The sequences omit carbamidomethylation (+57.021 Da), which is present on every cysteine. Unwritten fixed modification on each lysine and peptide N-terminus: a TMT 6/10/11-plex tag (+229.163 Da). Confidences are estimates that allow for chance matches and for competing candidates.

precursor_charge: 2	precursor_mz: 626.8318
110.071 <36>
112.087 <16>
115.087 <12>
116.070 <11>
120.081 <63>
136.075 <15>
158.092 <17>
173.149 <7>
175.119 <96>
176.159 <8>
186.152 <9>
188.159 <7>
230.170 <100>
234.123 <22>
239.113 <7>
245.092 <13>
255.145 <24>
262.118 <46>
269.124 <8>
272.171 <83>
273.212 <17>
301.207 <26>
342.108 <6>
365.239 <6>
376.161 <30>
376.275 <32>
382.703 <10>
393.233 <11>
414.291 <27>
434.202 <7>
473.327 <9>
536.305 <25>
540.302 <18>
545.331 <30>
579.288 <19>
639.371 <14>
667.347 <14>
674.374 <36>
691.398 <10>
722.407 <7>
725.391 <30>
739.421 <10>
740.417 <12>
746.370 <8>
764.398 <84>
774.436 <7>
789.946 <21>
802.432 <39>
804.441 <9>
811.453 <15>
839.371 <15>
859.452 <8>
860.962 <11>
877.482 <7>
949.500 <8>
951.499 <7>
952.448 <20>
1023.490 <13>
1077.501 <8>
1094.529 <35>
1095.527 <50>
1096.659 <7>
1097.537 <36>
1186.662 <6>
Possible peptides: {"ALMEQFER": "99%"}
PTMs: only the fixed ones; Monoisotopic mass: 1251.6484 Da; Mass error: +0.5 ppm; Share of listed intensity explained: 38%; Backbone bonds with an ion: 7 of 7; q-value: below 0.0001; Source protein: Threonine synthase-like 2 (Thnsl2, Q80W22); Species: Mus musculus; Order not shown by the fragments: none
Assignments:
* 112.087 = imm. R-17
* 120.081 = imm. F
* 158.092 = y1-17
* 175.119 = y1
* 230.170 = intact tag
* 273.212 = a1
* 301.207 = b1
* 414.291 = b2
* 434.202 = y3-17
* 545.331 = b3
* 579.288 = y4
* 674.374 = b4
* 774.436 = a5
* 802.432 = b5
* 839.371 = y6
* 949.500 = b6
* 952.448 = y7

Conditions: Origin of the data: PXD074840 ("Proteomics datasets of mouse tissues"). This one is from Mus musculus. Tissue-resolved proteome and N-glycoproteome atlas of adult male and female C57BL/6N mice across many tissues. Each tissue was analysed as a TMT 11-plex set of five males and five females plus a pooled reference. Sample details: strain: C57BL/6N; sex: male and female mixed in TMT set. Protein digestion was performed with trypsin. Instrument: Orbitrap Exploris 240; fragmentation: HCD.